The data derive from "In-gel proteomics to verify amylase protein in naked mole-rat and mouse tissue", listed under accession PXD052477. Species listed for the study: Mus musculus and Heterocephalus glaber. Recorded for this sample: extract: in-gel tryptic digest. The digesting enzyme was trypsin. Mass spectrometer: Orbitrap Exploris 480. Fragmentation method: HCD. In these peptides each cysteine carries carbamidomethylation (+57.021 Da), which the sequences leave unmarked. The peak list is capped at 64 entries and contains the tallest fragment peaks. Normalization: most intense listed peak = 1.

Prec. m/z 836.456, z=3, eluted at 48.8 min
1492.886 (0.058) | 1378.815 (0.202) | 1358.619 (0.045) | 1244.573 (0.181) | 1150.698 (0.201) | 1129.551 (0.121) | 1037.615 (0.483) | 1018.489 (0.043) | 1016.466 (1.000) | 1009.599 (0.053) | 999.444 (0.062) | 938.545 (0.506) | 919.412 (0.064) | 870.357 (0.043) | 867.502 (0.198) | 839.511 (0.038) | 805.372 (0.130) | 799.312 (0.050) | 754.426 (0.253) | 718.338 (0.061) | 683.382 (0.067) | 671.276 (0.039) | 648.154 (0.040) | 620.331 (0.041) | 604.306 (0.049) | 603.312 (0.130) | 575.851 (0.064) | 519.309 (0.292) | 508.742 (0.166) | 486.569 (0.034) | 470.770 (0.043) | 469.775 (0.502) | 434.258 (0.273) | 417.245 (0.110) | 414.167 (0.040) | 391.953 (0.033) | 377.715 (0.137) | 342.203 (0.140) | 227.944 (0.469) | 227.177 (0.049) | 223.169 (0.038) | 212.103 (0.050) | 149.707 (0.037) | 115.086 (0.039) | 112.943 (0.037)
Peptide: RLVEQGAIAVLLDLPNSDGEAQAK, 99%
PTMs: none; Explained intensity: 82%; Cleavages seen: 14 of 23; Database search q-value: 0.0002; Source protein: 3-hydroxyacyl-CoA dehydrogenase type-2 (Hsd17b10, G5BAY5); Residues: 29-52; Precursor neutral mass: 2506.346 Da; Order not shown by the fragments: R1-G6, G19-E20, A21-K24
Peak annotations: y10 (1016.466), b9 (938.545), b9²⁺ (469.775), b10 (1037.615), b10²⁺ (519.309), b8²⁺ (434.258), b7 (754.426), b13 (1378.815), b11 (1150.698), b8 (867.502), y12 (1244.573), y10²⁺ (508.742), LVE internal (342.203), b7²⁺ (377.715), y6 (603.312), y8 (805.372), y11 (1129.551), y4 (417.245), b6 (683.382), y9 (919.412), b11²⁺ (575.851), y10-NH3 (999.444), y7 (718.338), PN internal (212.103), LL internal (227.177), a8 (839.511)